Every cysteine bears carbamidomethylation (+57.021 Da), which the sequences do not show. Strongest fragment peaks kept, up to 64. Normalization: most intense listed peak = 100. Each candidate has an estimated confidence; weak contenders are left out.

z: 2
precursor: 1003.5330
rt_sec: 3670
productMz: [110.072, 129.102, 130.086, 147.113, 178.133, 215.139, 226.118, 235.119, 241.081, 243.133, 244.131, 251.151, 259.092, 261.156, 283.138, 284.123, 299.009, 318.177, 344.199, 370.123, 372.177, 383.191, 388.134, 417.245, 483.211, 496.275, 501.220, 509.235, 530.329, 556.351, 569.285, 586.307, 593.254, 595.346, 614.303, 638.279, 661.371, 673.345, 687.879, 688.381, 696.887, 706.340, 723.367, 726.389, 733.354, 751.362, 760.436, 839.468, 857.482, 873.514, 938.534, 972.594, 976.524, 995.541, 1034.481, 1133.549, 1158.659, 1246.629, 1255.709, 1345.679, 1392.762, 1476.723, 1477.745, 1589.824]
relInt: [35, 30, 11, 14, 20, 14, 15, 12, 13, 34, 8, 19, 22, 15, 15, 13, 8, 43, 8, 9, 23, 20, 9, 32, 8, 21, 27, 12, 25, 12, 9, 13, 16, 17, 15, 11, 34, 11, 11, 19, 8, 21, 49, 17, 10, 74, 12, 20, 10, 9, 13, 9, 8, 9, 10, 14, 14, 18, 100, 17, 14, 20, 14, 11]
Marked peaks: {"y1": 147.113, "y2": 261.156, "y3": 318.177, "y4": 417.245, "y5": 530.329, "y6": 661.371, "y7": 760.436, "y8": 873.514, "y9": 972.594, "y11": 1158.659, "y12": 1255.709, "y13": 1392.762, "y13^2+": 696.887, "b2": 243.133, "b3": 372.177, "b4": 501.220, "b5": 614.303, "b6": 751.362, "b9": 1034.481, "b10": 1133.549, "b11": 1246.629, "b14": 1589.824, "y1-H2O": 129.102, "y1-NH3": 130.086, "y2-NH3": 244.131, "y13-H2O^2+": 687.879, "b4-H2O": 483.211, "b6-H2O": 733.354, "a2": 215.139, "a5": 586.307, "a6": 723.367, "int HP": 235.119, "int EE-H2O": 241.081, "int LH": 251.151, "int EE": 259.092, "int PGE": 284.123, "int LVM": 344.199, "int EEE-H2O": 370.123, "int PGEV": 383.191, "int EEE": 388.134, "int PGEVL": 496.275, "int EELH": 509.235, "int PGEVLV": 595.346, "H immonium": 110.072}
Interpretation: LEEELHPGEVLVMLVGNK
Confidence: secure
Modifications: none
Theoretical neutral mass: 2005.0554 Da
Backbone bonds with an ion: 15 of 17
Source protein: Ras-related protein Rab-17 (RAB17, Q9H0T7)
Location: 116-133
Observed mass: 2005.051 Da
Order not shown by the fragments: L1-E2, G8-E9

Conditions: Organism: Homo sapiens. These are HCD spectra.